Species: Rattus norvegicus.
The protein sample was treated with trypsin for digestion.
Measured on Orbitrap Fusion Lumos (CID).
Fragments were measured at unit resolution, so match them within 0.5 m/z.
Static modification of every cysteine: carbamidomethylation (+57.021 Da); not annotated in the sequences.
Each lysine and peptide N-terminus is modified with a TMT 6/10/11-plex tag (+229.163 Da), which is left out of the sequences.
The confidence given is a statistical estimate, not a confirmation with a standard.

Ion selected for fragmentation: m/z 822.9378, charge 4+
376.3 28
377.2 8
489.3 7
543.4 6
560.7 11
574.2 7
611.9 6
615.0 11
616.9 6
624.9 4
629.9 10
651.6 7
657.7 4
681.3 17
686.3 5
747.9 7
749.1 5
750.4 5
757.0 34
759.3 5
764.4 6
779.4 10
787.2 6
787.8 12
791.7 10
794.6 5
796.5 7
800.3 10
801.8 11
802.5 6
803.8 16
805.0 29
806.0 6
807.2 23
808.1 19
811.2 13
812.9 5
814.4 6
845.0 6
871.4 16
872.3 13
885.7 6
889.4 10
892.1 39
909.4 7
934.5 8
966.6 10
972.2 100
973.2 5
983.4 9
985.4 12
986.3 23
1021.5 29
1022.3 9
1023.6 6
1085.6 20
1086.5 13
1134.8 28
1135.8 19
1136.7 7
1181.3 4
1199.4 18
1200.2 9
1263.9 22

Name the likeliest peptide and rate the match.
1. NPSTNFREPVQQLTQAQVEQM[+15.9949]QLK	99%

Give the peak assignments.
376.3  y_1
377.2  y_1 13C
489.3  y_2
560.7  y_7(2+)
624.9  y_8(2+)
686.3  b_10(2+)
750.4  b_11(2+)
764.4  y_4
814.4  b_12(2+)
871.4  b_13(2+)
892.1  y_5
985.4  b_15(2+)
1021.5  y_6
1022.3  y_6 13C
1134.8  b_18(2+)
1199.4  b_19(2+)
1200.2  y_18(2+)

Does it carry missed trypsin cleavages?
Number missed: 1, directly after R7.

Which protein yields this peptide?
Spermidine synthase (Srm, M0RCX8), residues 254 to 277 (shared; other genes: 1).

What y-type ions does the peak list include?
y1, y2, y4, y5, y6, y7, y8 and y18.